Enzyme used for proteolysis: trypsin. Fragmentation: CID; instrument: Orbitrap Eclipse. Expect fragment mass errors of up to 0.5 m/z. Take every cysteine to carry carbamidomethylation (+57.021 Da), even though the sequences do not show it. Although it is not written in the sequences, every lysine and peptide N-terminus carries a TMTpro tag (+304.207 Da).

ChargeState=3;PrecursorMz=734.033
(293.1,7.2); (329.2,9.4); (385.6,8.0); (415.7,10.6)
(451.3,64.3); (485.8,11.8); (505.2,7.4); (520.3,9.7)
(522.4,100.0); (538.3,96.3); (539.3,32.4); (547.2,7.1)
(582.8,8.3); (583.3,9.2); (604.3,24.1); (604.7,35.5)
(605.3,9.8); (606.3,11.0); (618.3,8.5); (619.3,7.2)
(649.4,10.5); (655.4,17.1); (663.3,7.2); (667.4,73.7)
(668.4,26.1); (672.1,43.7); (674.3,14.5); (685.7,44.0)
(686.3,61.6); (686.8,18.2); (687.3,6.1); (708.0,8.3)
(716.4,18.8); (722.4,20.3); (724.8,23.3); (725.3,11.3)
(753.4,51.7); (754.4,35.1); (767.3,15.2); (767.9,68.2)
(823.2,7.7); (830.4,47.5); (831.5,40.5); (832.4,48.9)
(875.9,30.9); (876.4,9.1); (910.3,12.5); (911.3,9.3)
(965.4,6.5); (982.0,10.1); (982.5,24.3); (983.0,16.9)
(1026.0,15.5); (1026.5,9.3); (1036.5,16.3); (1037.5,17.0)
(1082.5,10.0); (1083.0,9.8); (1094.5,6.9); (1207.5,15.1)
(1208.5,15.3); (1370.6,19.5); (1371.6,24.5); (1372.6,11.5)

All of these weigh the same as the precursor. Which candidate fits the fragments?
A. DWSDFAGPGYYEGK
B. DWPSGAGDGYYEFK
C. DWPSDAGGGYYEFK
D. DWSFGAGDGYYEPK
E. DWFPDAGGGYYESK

DWFPDAGGGYYESK, option E. Match counts for b and y ions: 5 for A, 2 for B, 2 for C, 4 for D and 14 for E.

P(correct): 99%
Peaks accounted for: 538.3 -> y2, 667.4 -> y3, 451.3 -> y1, 686.3 -> b10^2, 753.4 -> b3, 830.4 -> y4, 604.7 -> b9^2, 539.3 -> y2 iso1, 875.9 -> b13^2, 668.4 -> y3 iso1, 724.8 -> y11^2, 1370.6 -> b10, 1036.5 -> b6, 767.3 -> b11^2, 1207.5 -> b9, 725.3 -> a3, 606.3 -> b2, 415.7 -> y4^2, 649.4 -> y3-H2O, 520.3 -> y2-H2O, 618.3 -> y9^2, 582.8 -> y8^2, 547.2 -> b7^2, 965.4 -> b5